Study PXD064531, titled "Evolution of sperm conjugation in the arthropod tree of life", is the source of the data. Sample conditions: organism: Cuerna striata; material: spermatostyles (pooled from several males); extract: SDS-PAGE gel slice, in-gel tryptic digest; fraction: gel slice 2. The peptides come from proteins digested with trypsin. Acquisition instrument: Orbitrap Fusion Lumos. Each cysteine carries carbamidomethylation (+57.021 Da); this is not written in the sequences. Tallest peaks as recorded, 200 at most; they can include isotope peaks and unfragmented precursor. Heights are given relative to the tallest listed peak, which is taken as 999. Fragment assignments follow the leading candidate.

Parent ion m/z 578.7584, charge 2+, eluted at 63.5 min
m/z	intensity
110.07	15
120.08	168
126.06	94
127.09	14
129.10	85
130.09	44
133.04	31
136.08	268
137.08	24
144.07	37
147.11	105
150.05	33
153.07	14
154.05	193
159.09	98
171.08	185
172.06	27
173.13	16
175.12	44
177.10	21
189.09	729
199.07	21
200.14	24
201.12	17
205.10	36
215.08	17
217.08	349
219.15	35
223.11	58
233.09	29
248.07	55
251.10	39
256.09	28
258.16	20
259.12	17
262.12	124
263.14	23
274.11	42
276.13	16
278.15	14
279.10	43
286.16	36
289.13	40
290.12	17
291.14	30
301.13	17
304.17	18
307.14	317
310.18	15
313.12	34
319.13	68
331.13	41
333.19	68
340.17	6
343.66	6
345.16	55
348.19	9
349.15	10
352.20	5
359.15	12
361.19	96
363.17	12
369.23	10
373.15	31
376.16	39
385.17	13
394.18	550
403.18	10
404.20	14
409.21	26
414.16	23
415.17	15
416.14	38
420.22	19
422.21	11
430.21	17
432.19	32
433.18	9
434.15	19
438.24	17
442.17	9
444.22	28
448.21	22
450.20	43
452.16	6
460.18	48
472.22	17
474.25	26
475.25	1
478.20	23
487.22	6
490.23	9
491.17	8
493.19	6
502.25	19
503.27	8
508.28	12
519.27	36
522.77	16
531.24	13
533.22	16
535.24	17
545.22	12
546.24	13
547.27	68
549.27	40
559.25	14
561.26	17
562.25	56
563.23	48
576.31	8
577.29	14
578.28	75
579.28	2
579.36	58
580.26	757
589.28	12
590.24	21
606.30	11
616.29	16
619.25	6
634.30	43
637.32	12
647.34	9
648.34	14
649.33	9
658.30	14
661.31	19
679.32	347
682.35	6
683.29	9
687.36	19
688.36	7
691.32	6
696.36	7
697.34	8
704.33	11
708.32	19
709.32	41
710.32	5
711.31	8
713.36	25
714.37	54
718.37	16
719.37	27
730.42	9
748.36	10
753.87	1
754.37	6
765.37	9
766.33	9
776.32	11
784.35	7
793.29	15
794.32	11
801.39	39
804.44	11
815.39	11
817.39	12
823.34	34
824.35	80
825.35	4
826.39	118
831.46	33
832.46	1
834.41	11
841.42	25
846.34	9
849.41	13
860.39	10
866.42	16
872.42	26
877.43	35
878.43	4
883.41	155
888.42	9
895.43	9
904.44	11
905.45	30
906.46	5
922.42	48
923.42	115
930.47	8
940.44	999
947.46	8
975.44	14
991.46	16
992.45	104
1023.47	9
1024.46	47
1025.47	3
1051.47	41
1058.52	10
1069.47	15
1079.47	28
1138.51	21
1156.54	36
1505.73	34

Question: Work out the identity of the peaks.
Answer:
147.11,y1 +K
307.14,y2 +C
394.18,y3 +S
679.32,y5 +VW
340.17,y5^2
826.39,y6 +F
883.41,y7 +G
940.44,y8 +G
1069.47,y9 +E
217.08,b2 +SE
274.11,b3 +G
331.13,b4 +G
478.20,b5 +F
129.10,y1-H2O
130.09,y1-NH3
289.13,y2-H2O
290.12,y2-NH3
376.16,y3-H2O
562.25,y4-H2O
563.23,y4-NH3
661.31,y5-H2O
922.42,y8-H2O
1051.47,y9-H2O
199.07,b2-H2O
256.09,b3-H2O
313.12,b4-H2O
460.18,b5-H2O
559.25,b6-H2O
189.09,a2
450.20,a5
177.10,int. GF-CO
205.10,int. GF
248.07,int. SC
258.16,int. VW-CO
262.12,int. GGF
286.16,int. VW
304.17,int. GFV
361.19,int. GGFV
416.14,int. WSC-H2O
434.15,int. WSC
533.22,int. VWSC
120.08,immonium F
133.04,immonium C(cam)
159.09,immonium W

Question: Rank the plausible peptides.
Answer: SEGGFVWSCK
Estimated confidence: 0.99
Could also be: none found

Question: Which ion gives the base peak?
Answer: The ion observed at m/z 940.44 is y8. It represents the last 8 residues (GGFVWSCK), charge 1+.